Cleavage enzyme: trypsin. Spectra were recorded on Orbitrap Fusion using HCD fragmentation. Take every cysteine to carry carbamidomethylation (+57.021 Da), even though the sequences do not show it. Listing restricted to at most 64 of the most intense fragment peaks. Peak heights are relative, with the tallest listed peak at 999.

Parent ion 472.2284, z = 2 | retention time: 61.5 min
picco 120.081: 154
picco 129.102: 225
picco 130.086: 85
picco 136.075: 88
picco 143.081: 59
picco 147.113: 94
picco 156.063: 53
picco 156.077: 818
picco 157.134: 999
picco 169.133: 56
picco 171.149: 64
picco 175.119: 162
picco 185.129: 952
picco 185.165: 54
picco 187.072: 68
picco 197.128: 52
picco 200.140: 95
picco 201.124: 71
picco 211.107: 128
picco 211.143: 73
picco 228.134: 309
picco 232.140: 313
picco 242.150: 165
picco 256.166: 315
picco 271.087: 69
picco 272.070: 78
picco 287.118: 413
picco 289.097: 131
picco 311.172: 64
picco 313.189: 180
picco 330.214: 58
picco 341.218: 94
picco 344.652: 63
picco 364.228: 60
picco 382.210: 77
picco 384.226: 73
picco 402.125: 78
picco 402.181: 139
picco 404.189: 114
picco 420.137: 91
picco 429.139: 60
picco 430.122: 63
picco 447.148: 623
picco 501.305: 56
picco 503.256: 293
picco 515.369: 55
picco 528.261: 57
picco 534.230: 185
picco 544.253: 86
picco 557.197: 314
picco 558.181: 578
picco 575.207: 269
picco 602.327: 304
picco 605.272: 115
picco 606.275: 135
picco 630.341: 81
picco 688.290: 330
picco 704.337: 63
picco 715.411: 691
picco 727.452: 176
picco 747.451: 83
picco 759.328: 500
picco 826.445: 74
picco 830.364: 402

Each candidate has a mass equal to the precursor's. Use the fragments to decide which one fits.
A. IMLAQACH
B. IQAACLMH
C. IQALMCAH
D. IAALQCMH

Chosen: D (IAALQCMH). Totals of matched b and y ions: 2 for A, 7 for B, 4 for C and 10 for D.

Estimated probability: 99%
Ion assignments: 157.134 a2; 185.129 b2; 156.077 y1; 447.148 y3; 558.181 y4-17; 759.328 y6; 287.118 y2; 830.364 y7; 688.290 y5; 256.166 b3; 557.197 y4-18; 575.207 y4; 313.189 internal ALQ; 242.150 internal LQ; 402.181 internal LQC; 289.097 internal QC; 420.137 internal QCM; 384.226 internal AALQ; 344.652 y5(2+); 429.139 y3-18; 143.081 internal AA